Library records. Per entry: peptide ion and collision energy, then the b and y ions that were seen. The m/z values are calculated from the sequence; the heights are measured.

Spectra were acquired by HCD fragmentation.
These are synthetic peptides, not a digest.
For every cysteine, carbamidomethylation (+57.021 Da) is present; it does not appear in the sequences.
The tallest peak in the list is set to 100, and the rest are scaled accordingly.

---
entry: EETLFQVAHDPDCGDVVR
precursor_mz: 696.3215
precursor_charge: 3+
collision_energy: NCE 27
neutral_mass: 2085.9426
peakList:
- [175.119, 9, "y1"]
- [259.092, 17, "b2"]
- [360.140, 8, "b3"]
- [373.256, 6, "y3"]
- [459.211, 10, "y8(2+)"]
- [488.283, 4, "y4"]
- [545.304, 8, "y5"]
- [585.254, 15, "y10(2+)"]
- [620.772, 26, "y11(2+)"]
- [670.307, 29, "y12(2+)"]
- [705.335, 8, "y6"]
- [734.336, 42, "y13(2+)"]
- [807.870, 100, "y14(2+)"]
- [864.412, 26, "y15(2+)"]
- [914.936, 37, "y16(2+)"]
- [917.415, 28, "y8"]
- [1169.500, 7, "y10"]

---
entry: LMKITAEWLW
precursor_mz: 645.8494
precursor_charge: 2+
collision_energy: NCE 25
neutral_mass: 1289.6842
peakList:
- [205.097, 100, "y1"]
- [318.181, 36, "y2"]
- [487.262, 10, "b8(2+)"]
- [543.804, 15, "b9(2+)"]
- [658.396, 14, "b6"]
- [787.438, 16, "b7"]
- [973.518, 61, "b8"]
- [1046.567, 12, "y8"]
- [1086.602, 96, "b9"]

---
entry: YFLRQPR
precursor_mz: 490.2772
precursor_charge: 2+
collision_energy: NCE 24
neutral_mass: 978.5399
peakList:
- [175.119, 47, "y1"]
- [272.172, 56, "y2"]
- [311.139, 100, "b2"]
- [335.211, 22, "y5(2+)"]
- [400.230, 69, "y3"]
- [408.746, 24, "y6(2+)"]
- [424.223, 15, "b3"]
- [556.331, 6, "y4"]
- [580.324, 37, "b4"]
- [669.415, 7, "y5"]
- [708.383, 58, "b5"]
- [805.436, 21, "b6"]

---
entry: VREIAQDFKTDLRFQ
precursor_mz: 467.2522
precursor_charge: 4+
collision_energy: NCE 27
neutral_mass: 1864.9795
peakList:
- [147.076, 7, "y1"]
- [193.113, 4, "b3(2+)"]
- [249.655, 6, "b4(2+)"]
- [256.177, 6, "b2"]
- [282.169, 1, "y4(2+)"]
- [285.174, 12, "b5(2+)"]
- [294.145, 7, "y2"]
- [303.171, 1, "y7(3+)"]
- [339.682, 1, "y5(2+)"]
- [349.203, 3, "b6(2+)"]
- [385.219, 45, "b3"]
- [390.206, 1, "y6(2+)"]
- [390.536, 1, "y9(3+)"]
- [406.717, 1, "b7(2+)"]
- [433.223, 5, "y10(3+)"]
- [450.246, 12, "y3"]
- [454.253, 18, "y7(2+)"]
- [456.902, 1, "y11(3+)"]
- [498.303, 100, "b4"]
- [524.955, 6, "b13(3+)"]
- [527.788, 39, "y8(2+)"]
- [563.330, 29, "y4"]
- [569.341, 58, "b5"]
- [573.977, 2, "b14(3+)"]
- [585.301, 73, "y9(2+)"]
- [589.644, 5, "y14(3+)"]
- [649.330, 44, "y10(2+)"]
- [652.336, 4, "b11(2+)"]
- [678.357, 13, "y5"]
- [684.849, 16, "y11(2+)"]
- [697.399, 2, "b6"]
- [779.405, 32, "y6"]
- [812.426, 2, "b7"]
- [907.500, 5, "y7"]
- [959.495, 1, "b8"]
- [1054.568, 3, "y8"]
- [1169.595, 1, "y9"]

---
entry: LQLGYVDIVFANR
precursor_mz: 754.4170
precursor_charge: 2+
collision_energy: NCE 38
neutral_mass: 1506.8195
peakList:
- [175.119, 100, "y1"]
- [242.150, 73, "b2"]
- [289.162, 18, "y2"]
- [355.234, 16, "b3"]
- [507.267, 18, "y4"]
- [606.336, 26, "y5"]
- [719.420, 63, "y6"]
- [834.447, 37, "y7"]
- [933.515, 26, "y8"]
- [1096.579, 21, "y9"]
- [1153.600, 63, "y10"]
- [1266.684, 70, "y11"]

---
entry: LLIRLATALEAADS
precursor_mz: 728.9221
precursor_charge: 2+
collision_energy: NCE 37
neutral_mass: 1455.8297
peakList:
- [106.050, 8, "y1"]
- [221.077, 27, "y2"]
- [227.175, 30, "b2"]
- [340.259, 25, "b3"]
- [391.268, 3, "b7(2+)"]
- [426.787, 13, "b8(2+)"]
- [483.329, 3, "b9(2+)"]
- [496.361, 9, "b4"]
- [547.850, 3, "b10(2+)"]
- [609.445, 5, "b5"]
- [680.482, 13, "b6"]
- [781.529, 21, "b7"]
- [852.567, 100, "b8"]
- [965.651, 66, "b9"]
- [1094.693, 55, "b10"]
- [1165.730, 13, "b11"]
- [1230.669, 3, "y12"]
- [1236.767, 4, "b12"]

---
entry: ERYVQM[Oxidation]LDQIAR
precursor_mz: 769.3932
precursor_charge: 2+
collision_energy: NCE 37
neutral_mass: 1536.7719
peakList:
- [175.119, 61, "y1"]
- [246.156, 10, "y2"]
- [286.151, 21, "b2"]
- [359.240, 6, "y3"]
- [412.192, 2, "b6(2+)"]
- [449.214, 5, "b3"]
- [468.734, 2, "b7(2+)"]
- [487.299, 100, "y4"]
- [526.247, 2, "b8(2+)"]
- [548.283, 9, "b4"]
- [602.326, 12, "y5"]
- [676.341, 15, "b5"]
- [704.872, 3, "y11(2+)"]
- [715.410, 17, "y6"]
- [823.377, 4, "b6"]
- [862.445, 4, "y7"]
- [936.461, 1, "b7"]
- [990.504, 5, "y8"]
- [1051.488, 11, "b8"]
- [1179.546, 5, "b9"]
- [1252.635, 2, "y10"]
- [1363.667, 1, "b11"]

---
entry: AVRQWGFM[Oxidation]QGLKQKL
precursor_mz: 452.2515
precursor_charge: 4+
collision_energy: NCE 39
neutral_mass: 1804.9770
peakList:
- [132.102, 31, "y1"]
- [171.113, 29, "b2"]
- [260.197, 56, "y2"]
- [327.214, 100, "b3"]
- [349.690, 17, "b6(2+)"]
- [388.255, 21, "y3"]
- [455.272, 63, "b4"]
- [481.279, 5, "y8(2+)"]
- [516.350, 41, "y4"]
- [554.813, 5, "y9(2+)"]
- [583.324, 7, "y10(2+)"]
- [629.434, 7, "y5"]
- [641.352, 5, "b5"]
- [686.456, 41, "y6"]
- [698.373, 26, "b6"]
- [814.515, 6, "y7"]
- [845.442, 5, "b7"]
- [961.550, 6, "y8"]

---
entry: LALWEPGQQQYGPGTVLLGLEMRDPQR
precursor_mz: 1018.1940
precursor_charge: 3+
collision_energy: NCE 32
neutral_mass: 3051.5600
peakList:
- [175.119, 17, "y1"]
- [185.128, 15, "b2"]
- [298.213, 14, "b3"]
- [400.230, 57, "y3"]
- [484.292, 10, "b4"]
- [551.277, 4, "y9(2+)"]
- [613.334, 13, "b5"]
- [802.399, 5, "y6"]
- [841.456, 8, "y15(2+)"]
- [869.967, 16, "y16(2+)"]
- [895.467, 4, "b8"]
- [951.499, 16, "y17(2+)"]
- [1015.528, 14, "y18(2+)"]
- [1079.557, 7, "y19(2+)"]
- [1143.587, 5, "y20(2+)"]
- [1172.097, 11, "y21(2+)"]
- [1220.624, 100, "y22(2+)"]
- [1285.145, 13, "y23(2+)"]
- [1378.185, 6, "y24(2+)"]

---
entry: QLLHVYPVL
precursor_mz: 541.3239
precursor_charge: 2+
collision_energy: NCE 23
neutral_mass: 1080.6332
peakList:
- [132.102, 41, "y1"]
- [231.170, 4, "y2"]
- [242.150, 3, "b2"]
- [328.223, 47, "y3"]
- [377.716, 30, "b6(2+)"]
- [426.242, 100, "b7(2+)"]
- [475.777, 31, "b8(2+)"]
- [491.286, 6, "y4"]
- [492.293, 4, "b4"]
- [590.355, 1, "y5"]
- [591.361, 12, "b5"]
- [727.414, 2, "y6"]
- [754.425, 90, "b6"]
- [840.498, 6, "y7"]
- [851.477, 3, "b7"]
- [950.546, 44, "b8"]
- [953.582, 1, "y8"]